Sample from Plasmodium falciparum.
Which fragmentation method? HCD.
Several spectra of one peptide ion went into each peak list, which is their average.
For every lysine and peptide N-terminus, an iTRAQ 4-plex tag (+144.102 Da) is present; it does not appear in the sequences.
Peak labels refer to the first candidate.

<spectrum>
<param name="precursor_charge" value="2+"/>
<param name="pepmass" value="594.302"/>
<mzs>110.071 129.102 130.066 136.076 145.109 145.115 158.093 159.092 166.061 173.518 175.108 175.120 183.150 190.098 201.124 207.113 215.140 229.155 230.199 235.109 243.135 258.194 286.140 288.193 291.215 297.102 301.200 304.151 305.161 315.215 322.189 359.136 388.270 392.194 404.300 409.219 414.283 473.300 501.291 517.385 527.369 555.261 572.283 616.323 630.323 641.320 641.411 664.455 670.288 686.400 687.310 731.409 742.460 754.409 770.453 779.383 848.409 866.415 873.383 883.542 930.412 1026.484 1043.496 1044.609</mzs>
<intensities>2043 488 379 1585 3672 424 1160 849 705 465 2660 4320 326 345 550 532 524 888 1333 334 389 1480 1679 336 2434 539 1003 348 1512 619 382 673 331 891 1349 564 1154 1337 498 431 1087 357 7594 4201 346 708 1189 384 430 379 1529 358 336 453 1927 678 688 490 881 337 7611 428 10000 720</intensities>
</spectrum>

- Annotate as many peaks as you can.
  - 175.12: y1 +R
- 322.19: y2 +F
- 409.22: y3 +S
- 572.28: y4 +Y
- 687.31: y5 +D
- 873.38: y6 +W
- 930.41: y7 +G
- 258.19: b1 +L
- 315.22: b2 +G
- 501.29: b3 +W
- 616.32: b4 +D
- 779.38: b5 +Y
- 866.42: b6 +S
- 158.09: y1-NH3
- 305.16: y2-NH3
- 392.19: y3-NH3
- 555.26: y4-NH3
- 670.29: y5-NH3
- 848.41: b6-H2O
- 230.20: a1
- 473.30: a3
- 207.11: int(SF-CO)
- 235.11: int(SF)
- 359.14: int(GWD)
- 136.08: imm. Y
- 159.09: imm. W
- 145.11: cleaved tag

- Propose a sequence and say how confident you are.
  LGWDYSFR (99%)

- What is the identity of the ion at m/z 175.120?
  Peak m/z 175.120 -> y1: the last residue (R), charge 1+.

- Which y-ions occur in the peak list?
  y1, y2, y3, y4, y5, y6 and y7.